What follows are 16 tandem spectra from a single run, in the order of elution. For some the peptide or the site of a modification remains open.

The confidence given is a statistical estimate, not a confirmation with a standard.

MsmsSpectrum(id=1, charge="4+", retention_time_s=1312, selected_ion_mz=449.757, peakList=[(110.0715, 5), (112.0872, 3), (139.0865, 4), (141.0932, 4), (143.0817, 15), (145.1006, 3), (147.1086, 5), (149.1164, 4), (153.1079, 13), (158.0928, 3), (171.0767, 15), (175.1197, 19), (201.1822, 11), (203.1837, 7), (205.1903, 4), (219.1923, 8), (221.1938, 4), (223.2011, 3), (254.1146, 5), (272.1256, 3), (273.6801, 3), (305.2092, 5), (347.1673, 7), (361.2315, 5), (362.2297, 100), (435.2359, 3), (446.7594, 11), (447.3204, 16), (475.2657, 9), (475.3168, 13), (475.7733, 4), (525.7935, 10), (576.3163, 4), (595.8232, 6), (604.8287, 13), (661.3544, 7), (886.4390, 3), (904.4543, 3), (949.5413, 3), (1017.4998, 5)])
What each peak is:
R-NH3 immonium: 112.0872
internal P(ox)G-CO: 143.0817
y1-NH3: 158.0928
internal P(ox)G: 171.0767
y1: 175.1197
internal P(ox)GT-H2O: 254.1146
internal P(ox)GT: 272.1256
cleaved tag: 305.2092
y3: 347.1673
b1: 362.2297
y5²⁺: 446.7594
a2: 447.3204
y6²⁺: 475.2657
b2: 475.3168
y7²⁺: 525.7935
y8²⁺: 576.3163
y9-H2O²⁺: 595.8232
y9²⁺: 604.8287
y10²⁺: 661.3544
y6: 949.5413
Rank 1: (itraq8)-GLP(ox)GTTGP(ox)K(itraq8)GDR
Certainty: 0.90
Alternative assignments: -

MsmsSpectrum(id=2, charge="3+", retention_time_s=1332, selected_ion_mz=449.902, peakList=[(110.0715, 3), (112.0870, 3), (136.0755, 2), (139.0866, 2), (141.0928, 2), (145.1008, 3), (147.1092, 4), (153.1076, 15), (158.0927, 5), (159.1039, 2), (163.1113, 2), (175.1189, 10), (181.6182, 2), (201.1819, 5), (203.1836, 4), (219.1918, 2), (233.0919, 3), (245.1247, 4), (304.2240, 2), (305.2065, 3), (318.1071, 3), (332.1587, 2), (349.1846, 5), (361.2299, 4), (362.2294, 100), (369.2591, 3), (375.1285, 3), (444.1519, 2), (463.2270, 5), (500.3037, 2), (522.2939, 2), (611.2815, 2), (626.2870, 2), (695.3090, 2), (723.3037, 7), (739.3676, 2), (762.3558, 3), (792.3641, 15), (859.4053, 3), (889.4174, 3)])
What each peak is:
R-NH3 immonium: 112.0870
Y immonium: 136.0755
y1-NH3: 158.0927
y1: 175.1189
internal S(-h2o)Y: 233.0919
y2-NH3: 245.1247
y3-NH3: 332.1587
y3: 349.1846
b1: 362.2294
y5: 463.2270
y6: 626.2870
y7: 695.3090
y8: 792.3641
y9: 889.4174
Rank 1: (itraq8)-GPPPS(-h2o)YGGSSR
Certainty: 0.90
Alternative assignments: -

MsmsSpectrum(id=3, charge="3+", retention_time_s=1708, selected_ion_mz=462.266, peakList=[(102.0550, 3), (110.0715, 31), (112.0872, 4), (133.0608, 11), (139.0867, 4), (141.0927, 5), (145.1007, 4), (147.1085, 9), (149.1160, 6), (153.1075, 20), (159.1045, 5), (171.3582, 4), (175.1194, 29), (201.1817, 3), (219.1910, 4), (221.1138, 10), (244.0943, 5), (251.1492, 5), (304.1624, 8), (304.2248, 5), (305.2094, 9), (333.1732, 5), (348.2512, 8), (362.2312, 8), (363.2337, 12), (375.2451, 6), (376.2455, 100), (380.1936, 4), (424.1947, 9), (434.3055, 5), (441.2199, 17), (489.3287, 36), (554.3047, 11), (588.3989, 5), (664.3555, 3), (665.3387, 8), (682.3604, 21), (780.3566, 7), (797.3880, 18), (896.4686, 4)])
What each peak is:
E immonium: 102.0550
H immonium: 110.0715
R-NH3 immonium: 112.0872
y1: 175.1194
y3²⁺: 221.1138
internal N(deam)Q: 244.0943
internal LH: 251.1492
y2: 304.1624
y5-NH3²⁺: 333.1732
a1: 348.2512
b1: 376.2455
internal LHE: 380.1936
y3-NH3: 424.1947
y3: 441.2199
b2: 489.3287
y4: 554.3047
b3: 588.3989
y5-H2O: 664.3555
y5-NH3: 665.3387
y5: 682.3604
y6-NH3: 780.3566
y6: 797.3880
y7: 896.4686
Rank 1: (itraq8)-ALVN(deam)QLHER
Certainty: 0.99
Alternative assignments: -

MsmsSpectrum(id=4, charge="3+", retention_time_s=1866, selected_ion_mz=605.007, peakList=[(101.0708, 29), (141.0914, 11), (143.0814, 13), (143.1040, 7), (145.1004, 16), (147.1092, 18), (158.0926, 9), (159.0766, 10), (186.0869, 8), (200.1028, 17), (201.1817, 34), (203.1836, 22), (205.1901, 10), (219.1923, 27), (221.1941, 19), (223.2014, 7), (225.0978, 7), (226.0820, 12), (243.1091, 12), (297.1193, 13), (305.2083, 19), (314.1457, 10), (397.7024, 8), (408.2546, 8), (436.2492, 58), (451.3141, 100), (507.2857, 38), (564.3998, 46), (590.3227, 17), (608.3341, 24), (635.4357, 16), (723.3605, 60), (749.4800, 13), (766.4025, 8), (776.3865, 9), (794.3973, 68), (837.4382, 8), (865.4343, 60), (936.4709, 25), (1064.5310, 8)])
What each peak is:
Q immonium: 101.0708
internal AA: 143.0814
internal NA-CO: 158.0926
internal NA: 186.0869
internal AQ: 200.1028
internal QN: 243.1091
cleaved tag: 305.2083
internal AQN: 314.1457
a1: 408.2546
b1: 436.2492
y1: 451.3141
b2: 507.2857
y2: 564.3998
b3-H2O: 590.3227
b3: 608.3341
y3: 635.4357
b4: 723.3605
y4: 749.4800
a5: 766.4025
b5-H2O: 776.3865
b5: 794.3973
a6: 837.4382
b6: 865.4343
b7: 936.4709
b8: 1064.5310
Rank 1: (itraq8)-MATN(deam)AAAQNAIK(itraq8)
Certainty: 0.99
Alternative assignments: -

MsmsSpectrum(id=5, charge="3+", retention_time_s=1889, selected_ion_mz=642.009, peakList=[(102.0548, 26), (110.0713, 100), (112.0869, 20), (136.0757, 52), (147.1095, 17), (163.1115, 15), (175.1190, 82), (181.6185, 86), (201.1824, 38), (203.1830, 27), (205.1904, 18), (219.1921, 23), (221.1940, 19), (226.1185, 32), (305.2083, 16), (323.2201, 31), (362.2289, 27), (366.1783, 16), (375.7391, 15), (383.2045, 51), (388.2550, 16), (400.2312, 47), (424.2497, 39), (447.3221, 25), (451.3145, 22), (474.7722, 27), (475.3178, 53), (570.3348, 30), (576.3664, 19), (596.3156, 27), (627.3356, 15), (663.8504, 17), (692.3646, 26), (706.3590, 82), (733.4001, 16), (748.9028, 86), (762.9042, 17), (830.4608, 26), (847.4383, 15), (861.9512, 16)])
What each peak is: no ion series assigned
Rank 1: no peptide assigned

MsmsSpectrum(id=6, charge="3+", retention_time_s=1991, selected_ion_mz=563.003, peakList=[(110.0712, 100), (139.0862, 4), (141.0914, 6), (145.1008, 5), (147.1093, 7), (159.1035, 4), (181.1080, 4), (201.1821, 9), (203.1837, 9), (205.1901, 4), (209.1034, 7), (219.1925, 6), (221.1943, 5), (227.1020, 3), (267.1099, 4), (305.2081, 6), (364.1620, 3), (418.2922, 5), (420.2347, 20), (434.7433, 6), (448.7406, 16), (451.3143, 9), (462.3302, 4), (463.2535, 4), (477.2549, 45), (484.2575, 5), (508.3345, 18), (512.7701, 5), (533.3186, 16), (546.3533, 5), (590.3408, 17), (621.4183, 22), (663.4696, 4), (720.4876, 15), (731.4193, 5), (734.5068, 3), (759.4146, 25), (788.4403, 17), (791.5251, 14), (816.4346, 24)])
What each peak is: no ion series assigned
Rank 1: unassigned

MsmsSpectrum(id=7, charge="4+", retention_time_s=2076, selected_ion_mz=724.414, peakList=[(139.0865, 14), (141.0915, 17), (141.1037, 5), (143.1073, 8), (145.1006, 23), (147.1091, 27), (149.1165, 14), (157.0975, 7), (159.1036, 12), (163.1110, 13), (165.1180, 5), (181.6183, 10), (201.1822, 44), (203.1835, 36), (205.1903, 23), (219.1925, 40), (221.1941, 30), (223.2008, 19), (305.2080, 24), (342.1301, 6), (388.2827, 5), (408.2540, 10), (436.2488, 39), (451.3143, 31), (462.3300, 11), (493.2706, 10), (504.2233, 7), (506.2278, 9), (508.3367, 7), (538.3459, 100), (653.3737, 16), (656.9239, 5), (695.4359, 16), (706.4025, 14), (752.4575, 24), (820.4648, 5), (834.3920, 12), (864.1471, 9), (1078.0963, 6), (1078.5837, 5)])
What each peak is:
cleaved tag: 305.2080
a1: 408.2540
b1: 436.2488
y1: 451.3143
y3: 695.4359
y13³⁺: 820.4648
b5: 834.3920
Rank 1: (itraq8)-MPEDGLSED(cam)K(itraq8)K(itraq8)PFK(itraq8)
Certainty: 0.10
Alternative assignments: (itraq8)-MPED(cam)GLSEDK(itraq8)K(itraq8)PFK(itraq8), probability 0.10; (itraq8)-MPEDGLSE(cam)DK(itraq8)K(itraq8)PFK(itraq8), probability 0.10; (itraq8)-MPE(cam)DGLSEDK(itraq8)K(itraq8)PFK(itraq8), probability 0.10; other, probability 0.60
These differ only in where the modification sits.

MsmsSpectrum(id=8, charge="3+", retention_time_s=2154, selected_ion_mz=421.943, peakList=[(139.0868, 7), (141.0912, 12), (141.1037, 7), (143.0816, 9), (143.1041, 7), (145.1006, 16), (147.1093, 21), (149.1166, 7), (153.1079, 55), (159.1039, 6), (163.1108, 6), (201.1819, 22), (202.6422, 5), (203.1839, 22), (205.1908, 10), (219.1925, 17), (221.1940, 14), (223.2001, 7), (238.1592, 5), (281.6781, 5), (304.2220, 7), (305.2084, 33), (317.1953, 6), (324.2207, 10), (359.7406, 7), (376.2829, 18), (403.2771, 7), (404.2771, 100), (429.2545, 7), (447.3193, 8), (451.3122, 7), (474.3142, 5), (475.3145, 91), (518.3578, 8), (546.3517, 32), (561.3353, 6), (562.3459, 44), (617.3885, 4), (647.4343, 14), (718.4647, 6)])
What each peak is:
internal AA: 143.0816
cleaved tag: 305.2084
y3²⁺: 324.2207
y4²⁺: 359.7406
a1: 376.2829
b1: 404.2771
a2: 447.3193
y1: 451.3122
b2: 475.3145
a3: 518.3578
b3: 546.3517
b4: 617.3885
y3: 647.4343
y4: 718.4647
Rank 1: (itraq8)-VAAALT(-h2o)K(itraq8)
Certainty: 0.85
Alternative assignments: other, probability 0.15

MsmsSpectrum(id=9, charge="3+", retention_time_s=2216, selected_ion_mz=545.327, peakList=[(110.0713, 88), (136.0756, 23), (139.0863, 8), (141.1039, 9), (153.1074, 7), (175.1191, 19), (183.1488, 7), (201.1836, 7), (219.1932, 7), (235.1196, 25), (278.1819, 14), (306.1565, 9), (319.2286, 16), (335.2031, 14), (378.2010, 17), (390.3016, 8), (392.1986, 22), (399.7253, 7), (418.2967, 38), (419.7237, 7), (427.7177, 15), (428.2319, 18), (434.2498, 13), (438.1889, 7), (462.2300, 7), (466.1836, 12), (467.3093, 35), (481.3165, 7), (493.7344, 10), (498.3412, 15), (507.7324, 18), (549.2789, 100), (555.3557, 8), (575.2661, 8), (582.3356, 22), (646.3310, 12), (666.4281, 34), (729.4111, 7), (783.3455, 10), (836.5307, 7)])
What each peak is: no ion series assigned
Rank 1: unassigned

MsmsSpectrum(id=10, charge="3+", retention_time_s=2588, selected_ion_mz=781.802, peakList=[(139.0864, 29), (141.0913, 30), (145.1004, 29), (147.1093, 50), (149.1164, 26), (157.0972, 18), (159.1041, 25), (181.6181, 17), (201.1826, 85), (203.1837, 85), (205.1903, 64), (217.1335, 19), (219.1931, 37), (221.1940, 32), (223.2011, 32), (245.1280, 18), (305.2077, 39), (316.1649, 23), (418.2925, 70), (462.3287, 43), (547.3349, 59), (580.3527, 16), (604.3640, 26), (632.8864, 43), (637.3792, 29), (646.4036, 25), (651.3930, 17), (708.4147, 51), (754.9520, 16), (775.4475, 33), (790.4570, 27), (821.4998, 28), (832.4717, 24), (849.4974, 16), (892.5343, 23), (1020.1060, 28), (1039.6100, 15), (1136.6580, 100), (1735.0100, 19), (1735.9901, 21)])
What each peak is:
internal PFA: 316.1649
b1: 418.2925
b2: 547.3349
y2: 637.3792
b3: 646.4036
y3: 708.4147
b4: 775.4475
internal EVEK(itraq8): 790.4570
y4: 821.4998
y9²⁺: 849.4974
y5: 892.5343
y6: 1039.6100
y7: 1136.6580
Rank 1: (itraq8)-IEVEK(itraq8)PFAIAK(itraq8)E(cam)
Certainty: 0.65
Alternative assignments: other, probability 0.35

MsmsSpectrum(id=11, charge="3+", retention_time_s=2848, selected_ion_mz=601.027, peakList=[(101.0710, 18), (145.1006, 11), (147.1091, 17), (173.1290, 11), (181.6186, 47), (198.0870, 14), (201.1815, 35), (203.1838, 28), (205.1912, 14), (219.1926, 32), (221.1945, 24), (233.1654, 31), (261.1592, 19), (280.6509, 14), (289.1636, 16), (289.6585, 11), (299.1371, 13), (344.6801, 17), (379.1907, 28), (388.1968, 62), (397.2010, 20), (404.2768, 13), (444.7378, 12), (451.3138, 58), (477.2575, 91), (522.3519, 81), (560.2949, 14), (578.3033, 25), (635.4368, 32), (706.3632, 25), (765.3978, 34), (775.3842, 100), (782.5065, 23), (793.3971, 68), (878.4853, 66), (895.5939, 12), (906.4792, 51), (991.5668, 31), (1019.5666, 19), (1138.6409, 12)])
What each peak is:
Q immonium: 101.0710
internal IF-CO: 233.1654
internal IF: 261.1592
y1: 451.3138
b1: 477.2575
y2: 522.3519
b2-H2O: 560.2949
b2: 578.3033
y3: 635.4368
b3: 706.3632
a4: 765.3978
b4-H2O: 775.3842
y4: 782.5065
b4: 793.3971
a5: 878.4853
y5: 895.5939
b5: 906.4792
a6: 991.5668
b6: 1019.5666
Rank 1: (itraq8)-D(cam)TQSIIFLAK(itraq8)
Certainty: 0.90
Alternative assignments: -

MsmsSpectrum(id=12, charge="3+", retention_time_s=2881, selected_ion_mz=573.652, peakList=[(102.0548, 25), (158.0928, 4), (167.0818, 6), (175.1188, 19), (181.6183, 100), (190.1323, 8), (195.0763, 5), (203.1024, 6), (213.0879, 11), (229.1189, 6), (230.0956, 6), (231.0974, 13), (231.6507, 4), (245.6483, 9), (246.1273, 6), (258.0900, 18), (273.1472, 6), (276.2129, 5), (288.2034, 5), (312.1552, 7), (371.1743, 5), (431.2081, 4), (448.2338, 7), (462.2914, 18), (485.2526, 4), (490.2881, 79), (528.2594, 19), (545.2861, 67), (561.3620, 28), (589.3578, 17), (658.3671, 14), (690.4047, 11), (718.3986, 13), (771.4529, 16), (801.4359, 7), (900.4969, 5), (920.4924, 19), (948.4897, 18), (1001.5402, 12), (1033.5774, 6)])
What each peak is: no ion series assigned
Rank 1: none found

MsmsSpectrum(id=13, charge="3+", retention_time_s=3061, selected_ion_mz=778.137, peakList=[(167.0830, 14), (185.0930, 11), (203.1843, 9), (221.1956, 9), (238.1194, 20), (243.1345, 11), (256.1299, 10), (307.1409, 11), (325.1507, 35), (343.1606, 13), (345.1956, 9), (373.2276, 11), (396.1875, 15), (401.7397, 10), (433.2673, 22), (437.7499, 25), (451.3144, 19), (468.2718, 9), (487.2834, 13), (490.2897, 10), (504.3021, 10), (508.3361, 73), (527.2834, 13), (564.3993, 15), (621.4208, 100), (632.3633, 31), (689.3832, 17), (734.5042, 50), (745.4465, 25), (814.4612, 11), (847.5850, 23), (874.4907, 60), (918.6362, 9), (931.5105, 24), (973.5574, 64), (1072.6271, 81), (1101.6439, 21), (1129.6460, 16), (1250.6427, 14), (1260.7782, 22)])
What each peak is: no ion series assigned
Rank 1: none found

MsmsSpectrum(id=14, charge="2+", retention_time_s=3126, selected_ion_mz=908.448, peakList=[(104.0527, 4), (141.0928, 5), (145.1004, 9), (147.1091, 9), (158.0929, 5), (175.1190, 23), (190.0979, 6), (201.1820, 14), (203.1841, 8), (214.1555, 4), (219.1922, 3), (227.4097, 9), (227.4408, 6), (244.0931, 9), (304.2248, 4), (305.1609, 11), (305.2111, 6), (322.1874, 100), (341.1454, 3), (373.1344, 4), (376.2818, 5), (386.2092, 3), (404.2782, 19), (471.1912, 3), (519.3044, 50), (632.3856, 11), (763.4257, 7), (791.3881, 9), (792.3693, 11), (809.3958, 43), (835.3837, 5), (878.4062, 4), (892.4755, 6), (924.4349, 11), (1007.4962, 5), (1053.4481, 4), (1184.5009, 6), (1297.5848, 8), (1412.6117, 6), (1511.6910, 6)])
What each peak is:
M immonium: 104.0527
y1-NH3: 158.0929
y1: 175.1190
internal N(deam)Q: 244.0931
y2-NH3: 305.1609
cleaved tag: 305.2111
y2: 322.1874
internal EN(deam)Q: 373.1344
a1: 376.2818
b1: 404.2782
b2: 519.3044
b3: 632.3856
b4: 763.4257
y6-H2O: 791.3881
y6-NH3: 792.3693
y6: 809.3958
b5: 892.4755
y7: 924.4349
b6: 1007.4962
y8: 1053.4481
y9: 1184.5009
y10: 1297.5848
y11: 1412.6117
Rank 1: (itraq8)-VDIMEN(deam)QIMDFR
Certainty: 0.99
Alternative assignments: -

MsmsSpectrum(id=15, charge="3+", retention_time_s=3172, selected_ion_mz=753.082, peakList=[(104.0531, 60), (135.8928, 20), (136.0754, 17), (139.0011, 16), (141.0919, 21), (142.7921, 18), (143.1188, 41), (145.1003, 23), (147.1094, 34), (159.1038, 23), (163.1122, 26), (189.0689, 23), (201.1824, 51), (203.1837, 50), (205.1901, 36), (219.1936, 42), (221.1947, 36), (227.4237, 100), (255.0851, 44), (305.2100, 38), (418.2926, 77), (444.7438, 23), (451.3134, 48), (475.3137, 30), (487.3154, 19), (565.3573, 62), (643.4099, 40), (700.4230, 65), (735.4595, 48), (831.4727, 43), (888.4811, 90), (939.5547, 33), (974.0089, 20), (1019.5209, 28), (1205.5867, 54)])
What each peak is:
M immonium: 104.0531
internal GM: 189.0689
cleaved tag: 305.2100
b1: 418.2926
y1: 451.3134
b2: 475.3137
y2: 565.3573
b5: 700.4230
y4: 735.4595
b7: 888.4811
y6: 939.5547
b8: 1019.5209
b10: 1205.5867
Rank 1: (itraq8)-LGPAGMGMEGIGFGINK(itraq8)
Certainty: 0.99
Alternative assignments: -

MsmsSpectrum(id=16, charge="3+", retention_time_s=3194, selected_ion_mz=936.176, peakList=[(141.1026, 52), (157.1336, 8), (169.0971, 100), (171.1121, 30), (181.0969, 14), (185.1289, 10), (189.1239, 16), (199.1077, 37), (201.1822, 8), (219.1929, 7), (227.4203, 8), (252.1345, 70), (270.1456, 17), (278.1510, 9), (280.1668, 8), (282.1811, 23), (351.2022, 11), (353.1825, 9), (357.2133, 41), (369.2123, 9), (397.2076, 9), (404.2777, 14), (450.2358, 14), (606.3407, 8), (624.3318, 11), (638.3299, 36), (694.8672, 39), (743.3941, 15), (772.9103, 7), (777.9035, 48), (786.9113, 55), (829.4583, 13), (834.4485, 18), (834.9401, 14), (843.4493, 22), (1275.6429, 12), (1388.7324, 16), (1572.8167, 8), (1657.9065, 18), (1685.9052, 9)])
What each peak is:
internal PA-CO: 141.1026
internal AL-CO: 157.1336
internal PA: 169.0971
y2-H2O: 171.1121
internal PT-H2O: 181.0969
internal AL: 185.1289
y2: 189.1239
internal PT: 199.1077
internal TPA-H2O: 252.1345
internal TPA: 270.1456
internal PAL: 282.1811
y4: 357.2133
internal PATV: 369.2123
internal PTPT: 397.2076
b1: 404.2777
b3: 606.3407
b9²⁺: 638.3299
b10²⁺: 694.8672
b11²⁺: 743.3941
b12-H2O²⁺: 777.9035
b12²⁺: 786.9113
b13-H2O²⁺: 834.4485
b13-NH3²⁺: 834.9401
b13²⁺: 843.4493
b9: 1275.6429
b10: 1388.7324
b12: 1572.8167
a13: 1657.9065
b13: 1685.9052
Rank 1: (itraq8)-VSDRPASEELPSIPTPTPATVPALG
Certainty: 0.90
Alternative assignments: -

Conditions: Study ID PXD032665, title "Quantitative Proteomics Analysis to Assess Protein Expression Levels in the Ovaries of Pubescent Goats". This one is from Capra hircus. Recorded for this sample: strain: Anhui white goat; material: ovary; itraq mix: prepubertal and pubertal ovaries. The peptides result from digestion with trypsin. The measurements were made on Q Exactive HF.